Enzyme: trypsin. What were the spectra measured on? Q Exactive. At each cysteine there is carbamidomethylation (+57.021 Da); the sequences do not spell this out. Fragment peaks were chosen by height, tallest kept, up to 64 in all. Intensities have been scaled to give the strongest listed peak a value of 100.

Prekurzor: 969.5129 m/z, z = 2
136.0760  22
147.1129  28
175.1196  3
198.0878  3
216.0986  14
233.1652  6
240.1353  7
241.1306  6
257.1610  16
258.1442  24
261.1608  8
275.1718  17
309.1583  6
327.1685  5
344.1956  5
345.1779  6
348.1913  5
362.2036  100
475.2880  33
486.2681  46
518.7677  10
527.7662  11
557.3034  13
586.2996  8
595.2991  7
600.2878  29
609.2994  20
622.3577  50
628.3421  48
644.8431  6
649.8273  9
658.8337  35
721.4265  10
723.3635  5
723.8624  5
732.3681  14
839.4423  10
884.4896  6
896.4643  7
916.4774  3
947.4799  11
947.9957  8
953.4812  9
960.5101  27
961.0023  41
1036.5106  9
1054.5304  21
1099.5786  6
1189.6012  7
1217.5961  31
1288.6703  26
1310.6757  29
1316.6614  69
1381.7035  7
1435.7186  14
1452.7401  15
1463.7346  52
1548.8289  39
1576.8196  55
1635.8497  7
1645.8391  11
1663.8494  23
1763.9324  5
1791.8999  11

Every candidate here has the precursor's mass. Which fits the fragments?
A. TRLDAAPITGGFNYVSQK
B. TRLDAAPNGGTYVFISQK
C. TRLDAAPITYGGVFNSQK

It is B, TRLDAAPNGGTYVFISQK. Matched b and y ion counts: 13 for A, 28 for B and 13 for C.

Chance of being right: 0.99
Assignments:
ion	m/z
y1+	147.11
y2+	275.17
y3+	362.20
y4+	475.29
y5+	622.36
y6+	721.43
y7+	884.49
y10+	1099.58
y12+	1310.68
y13+	1381.70
y14+	1452.74
b4+	486.27
b5+	557.30
b6+	628.34
b8+	839.44
b9+	896.46
b10+	953.48
b11+	1054.53
b11++	527.77
b12+	1217.60
b12++	609.30
b13+	1316.66
b13++	658.83
b14+	1463.73
b14++	732.37
b15+	1576.82
b16+	1663.85
b17+	1791.90
y2-H2O+	257.16
y2-NH3+	258.14
y3-H2O+	344.20
y3-NH3+	345.18
y14-NH3+	1435.72
b2-NH3+	241.13
b11-H2O+	1036.51
b11-H2O++	518.77
b13-H2O++	649.83
b14-H2O++	723.36
b14-NH3++	723.86
b16-H2O+	1645.84
a12+	1189.60
a13+	1288.67
a15+	1548.83
a16+	1635.85
parent-H2O++	960.51
parent-NH3++	961.00
int. SQ-H2O	198.09
int. SQ	216.10
int. FI-CO	233.17
int. AAP	240.14
int. FI	261.16
int. FIS	348.19
imm(Y)	136.08